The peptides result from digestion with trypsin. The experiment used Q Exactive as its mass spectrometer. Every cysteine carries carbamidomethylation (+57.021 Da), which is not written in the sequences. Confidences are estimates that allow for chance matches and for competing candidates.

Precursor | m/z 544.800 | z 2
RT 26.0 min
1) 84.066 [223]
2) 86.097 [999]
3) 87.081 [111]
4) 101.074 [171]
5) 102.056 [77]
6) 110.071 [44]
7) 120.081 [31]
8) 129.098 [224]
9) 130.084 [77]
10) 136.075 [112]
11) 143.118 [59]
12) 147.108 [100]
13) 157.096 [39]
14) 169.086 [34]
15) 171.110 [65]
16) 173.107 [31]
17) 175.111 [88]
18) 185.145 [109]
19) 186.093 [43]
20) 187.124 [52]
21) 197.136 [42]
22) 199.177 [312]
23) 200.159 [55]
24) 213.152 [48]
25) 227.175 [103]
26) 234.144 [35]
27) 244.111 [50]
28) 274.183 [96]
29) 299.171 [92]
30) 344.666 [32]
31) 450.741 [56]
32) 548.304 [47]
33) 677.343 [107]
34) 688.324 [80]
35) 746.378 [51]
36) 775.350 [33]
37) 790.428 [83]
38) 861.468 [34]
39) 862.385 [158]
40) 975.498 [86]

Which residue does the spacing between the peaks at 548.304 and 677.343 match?
The match is glutamate (E): gap 129.039, residue mass 129.043.

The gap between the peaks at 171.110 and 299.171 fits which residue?
The observed gap, 128.061, agrees with the residue mass of glutamine (Q), 128.059.

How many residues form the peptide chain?
It has 10 residues.

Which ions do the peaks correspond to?
234.144 = y2, 548.304 = y5, 677.343 = y6, 790.428 = y7, 975.498 = y9, 171.110 = b2, 299.171 = b3, 130.084 = y1-NH3, 450.741 = y8-H2O++, 143.118 = a2, 86.097 = L/I immonium

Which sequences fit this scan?
IGQLESNLSK
Confidence: 99%

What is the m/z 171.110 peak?
m/z 171.110 is labelled b2, which refers to the first 2 residues (IG), charge 1+.

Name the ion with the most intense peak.
The peak at m/z 86.097 belongs to L/I immonium, i.e. the immonium ion of leucine or isoleucine.